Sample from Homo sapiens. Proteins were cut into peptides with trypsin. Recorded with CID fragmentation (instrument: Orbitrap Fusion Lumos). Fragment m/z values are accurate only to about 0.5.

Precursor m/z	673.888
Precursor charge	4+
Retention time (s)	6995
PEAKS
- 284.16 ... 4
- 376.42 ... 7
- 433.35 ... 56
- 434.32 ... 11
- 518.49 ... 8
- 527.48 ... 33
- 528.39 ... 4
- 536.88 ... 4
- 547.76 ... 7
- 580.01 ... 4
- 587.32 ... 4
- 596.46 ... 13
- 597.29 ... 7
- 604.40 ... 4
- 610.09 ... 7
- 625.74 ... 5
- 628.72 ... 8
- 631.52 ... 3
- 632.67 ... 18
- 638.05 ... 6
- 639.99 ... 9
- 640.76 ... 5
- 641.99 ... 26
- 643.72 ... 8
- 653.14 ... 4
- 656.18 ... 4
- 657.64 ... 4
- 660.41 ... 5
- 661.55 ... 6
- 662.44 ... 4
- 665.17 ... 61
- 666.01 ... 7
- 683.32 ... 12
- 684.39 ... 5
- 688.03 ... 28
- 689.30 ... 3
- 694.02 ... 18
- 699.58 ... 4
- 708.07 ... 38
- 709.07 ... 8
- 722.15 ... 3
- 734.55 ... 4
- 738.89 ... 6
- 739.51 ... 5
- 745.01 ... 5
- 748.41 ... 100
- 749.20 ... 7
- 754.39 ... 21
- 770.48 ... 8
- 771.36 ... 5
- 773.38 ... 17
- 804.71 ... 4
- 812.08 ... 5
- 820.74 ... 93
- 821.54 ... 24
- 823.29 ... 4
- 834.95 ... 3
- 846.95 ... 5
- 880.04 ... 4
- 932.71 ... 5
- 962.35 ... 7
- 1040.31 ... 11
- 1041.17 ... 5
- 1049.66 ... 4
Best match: [TMT6plex]-HLRPGGILVLEPQPWSSYGK[TMT6plex] (confidence 99%)
Protein: 7SK snRNA methylphosphate capping enzyme (MEPCE, Q7L2J0) | Protein positions: 606-625 | Observed mass: 2691.523 Da
Fragment ions:
376.42	y1
433.35	y2
434.32	y2 iso1
527.48	y7 2+
596.46	y3
597.29	y3 iso1
639.99	y9 2+
641.99	b15 3+
683.32	y4
684.39	y4 iso1
708.07	b11 2+
754.39	b18 3+
770.48	y5
771.36	y5 iso1
773.38	b19 3+ or b5-NH3
820.74	b13 2+
962.35	b15 2+
1040.31	b17-H2O 2+